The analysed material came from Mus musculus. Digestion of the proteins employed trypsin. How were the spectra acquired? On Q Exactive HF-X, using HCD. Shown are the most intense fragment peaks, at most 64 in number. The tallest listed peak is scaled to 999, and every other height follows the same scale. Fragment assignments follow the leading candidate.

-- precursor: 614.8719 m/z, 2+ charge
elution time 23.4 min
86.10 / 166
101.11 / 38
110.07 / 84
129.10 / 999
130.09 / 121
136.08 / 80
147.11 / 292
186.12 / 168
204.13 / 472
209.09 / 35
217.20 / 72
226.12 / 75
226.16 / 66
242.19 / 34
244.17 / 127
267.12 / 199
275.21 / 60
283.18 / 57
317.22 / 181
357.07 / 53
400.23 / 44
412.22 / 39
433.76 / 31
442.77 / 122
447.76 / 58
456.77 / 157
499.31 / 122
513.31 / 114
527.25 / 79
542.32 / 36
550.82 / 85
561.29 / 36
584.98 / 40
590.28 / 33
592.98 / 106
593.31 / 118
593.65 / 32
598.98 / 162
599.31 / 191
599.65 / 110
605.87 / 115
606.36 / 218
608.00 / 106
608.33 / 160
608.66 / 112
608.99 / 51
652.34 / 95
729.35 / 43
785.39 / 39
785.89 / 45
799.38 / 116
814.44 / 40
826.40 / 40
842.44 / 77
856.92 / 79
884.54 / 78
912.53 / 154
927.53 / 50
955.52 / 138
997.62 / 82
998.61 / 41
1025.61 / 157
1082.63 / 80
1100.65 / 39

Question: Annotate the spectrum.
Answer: 147.11 [y1 +K]; 204.13 [y2 +G]; 317.22 [y3 +L]; 1100.65 [y10]; 550.82 [y10^2+]; 242.19 [b2 +KL]; 400.23 [b7^2+]; 912.53 [b8 +L]; 456.77 [b8^2+]; 1025.61 [b9 +L]; 513.31 [b9^2+]; 1082.63 [b10 +G]; 129.10 [y1-H2O]; 130.09 [y1-NH3]; 186.12 [y2-H2O]; 814.44 [y8-NH3]; 447.76 [b8-H2O^2+]; 101.11 [a1]; 605.87 [p-H2O^2+]; 606.36 [p-NH3^2+]; 86.10 [immonium L/I]

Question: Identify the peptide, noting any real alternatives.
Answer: {"KLREQGSLLGK": "very strong, 99%"}

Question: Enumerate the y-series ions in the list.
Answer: y1, y2, y3 and y10.

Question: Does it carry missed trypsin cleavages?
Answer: 2, namely after K1 and R3.

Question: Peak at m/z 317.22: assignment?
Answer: Assignment for m/z 317.22: y3, i.e. the last 3 residues (LGK), charge 1+.